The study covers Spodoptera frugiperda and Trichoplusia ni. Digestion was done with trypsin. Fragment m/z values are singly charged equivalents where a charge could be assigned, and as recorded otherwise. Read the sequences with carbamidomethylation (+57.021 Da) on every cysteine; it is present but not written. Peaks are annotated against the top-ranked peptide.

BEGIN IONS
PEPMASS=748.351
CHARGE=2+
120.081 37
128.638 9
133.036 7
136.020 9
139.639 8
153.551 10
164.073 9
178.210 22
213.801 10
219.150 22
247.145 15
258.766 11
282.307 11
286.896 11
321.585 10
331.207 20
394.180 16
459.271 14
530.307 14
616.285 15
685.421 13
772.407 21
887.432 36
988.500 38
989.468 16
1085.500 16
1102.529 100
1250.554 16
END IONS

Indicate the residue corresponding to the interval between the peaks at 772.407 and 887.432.
gap=115.025; residue=aspartate (D); residue mass=115.027

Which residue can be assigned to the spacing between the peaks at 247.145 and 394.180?
The gap is 147.035, which matches methionine (M) with oxidation, residue mass 147.035.

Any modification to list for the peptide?
Yes, the peptide has oxidation on M3.

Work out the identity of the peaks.
* 120.081 = immonium F
* 219.150 = a2+
* 247.145 = b2+
* 331.207 = y3+
* 394.180 = b3+
* 459.271 = y4+
* 530.307 = y5+
* 616.285 = y11-H2O++
* 772.407 = y7+
* 887.432 = y8+
* 988.500 = y9+
* 1085.500 = y10-NH3+
* 1102.529 = y10+

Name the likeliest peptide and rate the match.
1) FVM(+15.99)NTDNQAQGVR (very strong)

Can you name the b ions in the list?
b2 and b3.

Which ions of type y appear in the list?
y3, y4, y5, y7, y8, y9 and y10.

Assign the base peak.
The ion at m/z 1102.529 is y10+, corresponding to the last 10 residues (NTDNQAQGVR), charge 1+.